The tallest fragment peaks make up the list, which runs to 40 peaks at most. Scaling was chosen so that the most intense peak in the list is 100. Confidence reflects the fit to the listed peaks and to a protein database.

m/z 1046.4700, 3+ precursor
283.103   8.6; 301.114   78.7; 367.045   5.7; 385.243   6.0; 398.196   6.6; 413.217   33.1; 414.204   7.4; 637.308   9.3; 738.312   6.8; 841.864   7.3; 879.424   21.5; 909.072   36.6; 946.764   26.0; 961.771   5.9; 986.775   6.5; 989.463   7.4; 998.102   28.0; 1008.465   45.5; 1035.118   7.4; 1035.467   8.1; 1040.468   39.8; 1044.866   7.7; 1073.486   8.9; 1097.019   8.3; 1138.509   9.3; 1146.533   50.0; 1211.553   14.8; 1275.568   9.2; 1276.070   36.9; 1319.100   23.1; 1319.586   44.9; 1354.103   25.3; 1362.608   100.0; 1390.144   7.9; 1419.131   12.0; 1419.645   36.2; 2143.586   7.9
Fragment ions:
ion	m/z
y3	413.217
y5	637.308
y7	879.424
y10	1138.509
y19++	1146.533
y21++	1275.568
y22++	1319.100
y23++	1362.608
y24++	1419.131
b3	301.114
b4	414.204
b3-H2O	283.103
b24-H2O++	1354.103
prec-H2O+++	1040.468
Likeliest peptide: N(deam)GQISSEEPKQEEEREQGSDEISHHEK - 80%; alternatively NGQ(deam)ISSEEPKQEEEREQGSDEISHHEK - 5%
The fragments leave the site open.
Protein's organism: Homo sapiens

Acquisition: The sample originates from Homo sapiens. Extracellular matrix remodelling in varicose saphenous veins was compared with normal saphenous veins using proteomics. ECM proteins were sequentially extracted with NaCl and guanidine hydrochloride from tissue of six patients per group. The sample: material: saphenous vein tissue; clinical group: normal saphenous vein; extract: 4 M guanidine hydrochloride extract. Enzyme used for proteolysis: trypsin. Peptide fragmentation: HCD.